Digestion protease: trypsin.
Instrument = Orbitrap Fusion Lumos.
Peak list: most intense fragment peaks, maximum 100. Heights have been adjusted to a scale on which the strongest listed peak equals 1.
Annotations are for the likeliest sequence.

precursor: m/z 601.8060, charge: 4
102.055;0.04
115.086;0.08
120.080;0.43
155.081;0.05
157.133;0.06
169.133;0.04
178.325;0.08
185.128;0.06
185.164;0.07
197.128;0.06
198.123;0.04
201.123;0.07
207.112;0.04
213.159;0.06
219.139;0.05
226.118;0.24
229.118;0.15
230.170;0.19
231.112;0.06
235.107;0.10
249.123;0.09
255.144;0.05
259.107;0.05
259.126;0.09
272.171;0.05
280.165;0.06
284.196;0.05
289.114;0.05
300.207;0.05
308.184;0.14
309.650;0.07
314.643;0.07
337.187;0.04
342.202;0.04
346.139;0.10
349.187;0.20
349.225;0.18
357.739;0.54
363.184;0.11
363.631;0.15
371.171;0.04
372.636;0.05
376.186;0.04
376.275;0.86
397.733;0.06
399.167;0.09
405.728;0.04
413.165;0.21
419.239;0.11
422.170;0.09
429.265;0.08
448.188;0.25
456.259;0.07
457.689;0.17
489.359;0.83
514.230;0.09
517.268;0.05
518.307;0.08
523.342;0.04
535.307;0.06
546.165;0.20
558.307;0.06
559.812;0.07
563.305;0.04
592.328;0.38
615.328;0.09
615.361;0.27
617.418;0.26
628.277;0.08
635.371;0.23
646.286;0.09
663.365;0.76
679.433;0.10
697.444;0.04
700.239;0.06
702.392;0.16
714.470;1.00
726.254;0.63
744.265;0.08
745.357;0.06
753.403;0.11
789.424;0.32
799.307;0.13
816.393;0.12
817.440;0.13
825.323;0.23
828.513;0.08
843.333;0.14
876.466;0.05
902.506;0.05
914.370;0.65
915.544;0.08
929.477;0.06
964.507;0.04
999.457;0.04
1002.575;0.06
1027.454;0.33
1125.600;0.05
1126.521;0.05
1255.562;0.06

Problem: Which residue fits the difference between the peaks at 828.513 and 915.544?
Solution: Delta = 87.031; match: serine (S) (residue mass 87.032).

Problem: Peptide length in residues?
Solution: The peptide has 17 residues.

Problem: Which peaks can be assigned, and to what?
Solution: 376.275 -> y1 +K[+229.1629] | 489.359 -> y2 +L | 617.418 -> y3 +Q | 714.470 -> y4 +P | 357.739 -> y4^2 | 828.513 -> y5 +N | 915.544 -> y6 +S | 1002.575 -> y7 +S | 546.165 -> b2 +[+229.1629]-C[+45.9877]S[+79.9663] | 744.265 -> b4 +PT | 843.333 -> b5 +V | 914.370 -> b6 +A | 1027.454 -> b7 +L | 1126.521 -> b8 +V | 1255.562 -> b9 +E | 697.444 -> y4-NH3 | 349.225 -> y4-NH3^2 | 448.188 -> b2-H3PO4 | 646.286 -> b4-H3PO4 | 726.254 -> b4-H2O | 745.357 -> b5-H3PO4 | 825.323 -> b5-H2O | 816.393 -> b6-H3PO4 | 929.477 -> b7-H3PO4 | 999.457 -> a7 | 157.133 -> int(AL-CO) | 185.128 -> int(AL) | 185.164 -> int(LV-CO) | 198.123 -> int(PQ-CO) | 201.123 -> int(TV) | 207.112 -> int(FS-CO) | 213.159 -> int(LV) | 226.118 -> int(PQ) | 229.118 -> int(VE) | 235.107 -> int(FS) | 284.196 -> int(VAL) | 289.114 -> int(SSN) | 342.202 -> int(LVE) | 376.186 -> int(VEF) | 102.055 -> imm. E | 120.080 -> imm. F | 230.170 -> cleaved tag

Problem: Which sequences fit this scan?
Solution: [+229.1629]-C[+45.9877]S[+79.9663]PTVALVEFSSNPQLK[+229.1629]
Estimated confidence: 99%

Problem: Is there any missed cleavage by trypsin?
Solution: None were missed.

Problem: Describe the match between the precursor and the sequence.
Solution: Expected m/z 601.8069; deviation -1.5 ppm.

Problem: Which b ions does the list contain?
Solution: b2, b4, b5, b6, b7, b8 and b9.